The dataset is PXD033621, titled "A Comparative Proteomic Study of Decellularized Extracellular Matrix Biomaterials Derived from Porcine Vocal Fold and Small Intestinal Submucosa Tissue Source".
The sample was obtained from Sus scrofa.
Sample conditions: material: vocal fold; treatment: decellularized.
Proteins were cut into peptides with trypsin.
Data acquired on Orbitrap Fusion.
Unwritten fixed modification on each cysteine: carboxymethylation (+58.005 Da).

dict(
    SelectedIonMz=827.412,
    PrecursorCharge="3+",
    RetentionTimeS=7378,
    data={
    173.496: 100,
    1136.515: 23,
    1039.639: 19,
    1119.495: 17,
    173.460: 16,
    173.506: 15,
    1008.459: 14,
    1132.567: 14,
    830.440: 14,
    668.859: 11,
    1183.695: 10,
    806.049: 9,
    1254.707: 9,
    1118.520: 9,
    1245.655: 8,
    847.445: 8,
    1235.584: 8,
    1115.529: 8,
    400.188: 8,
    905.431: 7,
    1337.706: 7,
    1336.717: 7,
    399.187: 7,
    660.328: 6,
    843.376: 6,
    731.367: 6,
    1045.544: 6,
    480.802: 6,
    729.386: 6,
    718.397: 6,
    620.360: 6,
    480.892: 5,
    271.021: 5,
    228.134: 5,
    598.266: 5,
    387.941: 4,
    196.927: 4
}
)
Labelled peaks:
718.397,y6
847.445,y7
1008.459,y8
1136.515,y9
1235.584,y10
228.134,b3
905.431,b9
1132.567,b11
1245.655,b12
1118.520,y9-18
1119.495,y9-17
1115.529,b11-17
Candidate: AGVLSQADYLNLVQCETLEDLK, probability 0.90
Modifications: only the fixed ones | Elemental formula: C107H174N26O39S | Explained intensity: 30% | Observed mass: 2479.214 Da